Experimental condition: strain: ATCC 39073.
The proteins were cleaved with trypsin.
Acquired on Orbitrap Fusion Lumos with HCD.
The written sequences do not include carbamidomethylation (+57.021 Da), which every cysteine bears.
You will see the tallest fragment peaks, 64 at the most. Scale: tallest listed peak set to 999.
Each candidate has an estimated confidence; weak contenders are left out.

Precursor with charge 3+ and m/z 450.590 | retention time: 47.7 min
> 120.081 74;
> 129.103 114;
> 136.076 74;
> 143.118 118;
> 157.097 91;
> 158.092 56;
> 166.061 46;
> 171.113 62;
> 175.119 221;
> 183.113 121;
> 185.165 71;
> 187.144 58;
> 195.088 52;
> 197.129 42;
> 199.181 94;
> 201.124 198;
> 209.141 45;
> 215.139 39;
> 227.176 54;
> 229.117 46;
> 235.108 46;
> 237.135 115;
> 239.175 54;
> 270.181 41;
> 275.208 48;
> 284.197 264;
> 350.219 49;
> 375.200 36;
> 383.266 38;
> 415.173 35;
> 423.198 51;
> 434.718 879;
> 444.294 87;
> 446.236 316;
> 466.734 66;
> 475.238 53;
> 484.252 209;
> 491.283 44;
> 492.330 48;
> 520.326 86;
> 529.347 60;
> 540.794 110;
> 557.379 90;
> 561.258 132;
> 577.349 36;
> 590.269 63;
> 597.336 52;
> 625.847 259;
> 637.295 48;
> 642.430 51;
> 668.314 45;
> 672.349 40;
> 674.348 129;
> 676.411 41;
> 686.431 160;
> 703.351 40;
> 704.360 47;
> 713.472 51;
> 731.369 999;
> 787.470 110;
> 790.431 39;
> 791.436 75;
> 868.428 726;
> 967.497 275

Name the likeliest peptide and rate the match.
VGLIVHGLDAAER [0.99]

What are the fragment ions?
* 731.37 = y7
* 434.72 = y8^2
* 868.43 = y8
* 446.24 = y4
* 967.50 = y9
* 284.20 = int GLI
* 625.85 = y12^2
* 175.12 = y1
* 484.25 = y9^2
* 201.12 = int LD-28
* 561.26 = y5
* 674.35 = y6
* 143.12 = int GL-28
* 237.14 = int VH
* 129.10 = a2
* 540.79 = y10^2
* 199.18 = int LI-28
* 157.10 = b2
* 171.11 = int GL
* 158.09 = y1-17
* 227.18 = int LI
* 195.09 = int HG
* 597.34 = y11^2
* 423.20 = int HGLD
* 350.22 = int IVH
* 229.12 = int LD
* 209.14 = int VH-28
* 270.18 = b3
* 676.41 = b7
* 383.27 = b4
* 375.20 = y3

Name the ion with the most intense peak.
Ion: y7. m/z: 731.369. Corresponds to the last 7 residues (GLDAAER), charge 1+.